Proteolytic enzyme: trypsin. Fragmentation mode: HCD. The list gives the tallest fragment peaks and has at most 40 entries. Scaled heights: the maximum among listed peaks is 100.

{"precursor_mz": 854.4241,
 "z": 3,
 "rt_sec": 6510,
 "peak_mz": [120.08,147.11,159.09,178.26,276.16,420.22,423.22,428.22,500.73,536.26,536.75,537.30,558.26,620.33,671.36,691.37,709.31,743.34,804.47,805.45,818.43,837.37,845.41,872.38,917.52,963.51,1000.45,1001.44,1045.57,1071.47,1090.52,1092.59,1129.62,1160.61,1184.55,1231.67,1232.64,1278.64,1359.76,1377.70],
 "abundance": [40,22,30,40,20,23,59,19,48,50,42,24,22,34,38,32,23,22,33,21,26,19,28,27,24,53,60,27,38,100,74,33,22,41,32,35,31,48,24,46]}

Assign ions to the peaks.
m/z 147.11: y1
m/z 276.16: y2
m/z 423.22: y3
m/z 963.51: y7
m/z 1092.59: y8
m/z 1278.64: y10
m/z 1377.70: y11
m/z 709.31: b6
m/z 872.38: b7
m/z 1000.45: b8
m/z 500.73: b8 2+
m/z 1071.47: b9
m/z 1184.55: b10
m/z 120.08: imm. F
m/z 159.09: imm. W

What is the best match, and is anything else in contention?
VEHVEDYQAIVDAEWQLIFEK - firm

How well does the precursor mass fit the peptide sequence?
The error is +0.7 ppm relative to the theoretical m/z of 854.4235.

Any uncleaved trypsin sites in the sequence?
The peptide contains none.